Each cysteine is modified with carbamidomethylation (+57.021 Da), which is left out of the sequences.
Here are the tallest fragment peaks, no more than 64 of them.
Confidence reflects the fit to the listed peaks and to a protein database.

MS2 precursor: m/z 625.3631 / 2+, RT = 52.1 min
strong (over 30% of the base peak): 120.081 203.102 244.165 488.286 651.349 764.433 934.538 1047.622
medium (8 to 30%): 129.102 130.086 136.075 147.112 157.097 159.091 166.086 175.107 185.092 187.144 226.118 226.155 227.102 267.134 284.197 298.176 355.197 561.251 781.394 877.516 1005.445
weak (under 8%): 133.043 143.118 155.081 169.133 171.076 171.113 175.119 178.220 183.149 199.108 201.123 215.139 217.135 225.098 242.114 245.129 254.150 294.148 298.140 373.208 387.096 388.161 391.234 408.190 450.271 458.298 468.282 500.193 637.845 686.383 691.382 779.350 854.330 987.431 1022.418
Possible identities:
1. TTIGLLYPFPK (high)
Molecular formula: C62H96N12O15; Matched intensity: 72%; Protein match: Tenascin (TNC, P24821); Taxon: Homo sapiens; Termini: one end was not made by the enzyme
Peak labels: 147.112 -> y1, 244.165 -> y2, 391.234 -> y3, 488.286 -> y4, 651.349 -> y5, 764.433 -> y6, 877.516 -> y7, 934.538 -> y8, 1047.622 -> y9, 203.102 -> b2, 373.208 -> b4, 129.102 -> y1-H2O, 130.086 -> y1-NH3, 226.155 -> y2-H2O, 185.092 -> b2-H2O, 298.176 -> b3-H2O, 355.197 -> b4-H2O, 468.282 -> b5-H2O, 175.107 -> a2, 143.118 -> IG-CO internal, 171.113 -> IG internal, 187.144 -> TI-CO internal, 215.139 -> TI internal, 217.135 -> PF-CO internal, 245.129 -> PF internal, 284.197 -> IGL internal, 408.190 -> YPF internal, 120.081 -> immonium F, 136.075 -> immonium Y

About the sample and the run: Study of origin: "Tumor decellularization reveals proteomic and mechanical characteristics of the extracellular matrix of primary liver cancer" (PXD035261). In terms of species, the sample is from Homo sapiens. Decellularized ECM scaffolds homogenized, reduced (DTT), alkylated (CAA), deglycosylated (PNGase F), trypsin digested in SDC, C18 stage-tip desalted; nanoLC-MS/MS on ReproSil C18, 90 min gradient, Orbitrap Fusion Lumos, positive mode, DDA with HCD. Proteins were proteolysed with trypsin. Note that the data were acquired on Orbitrap Fusion Lumos with HCD fragmentation.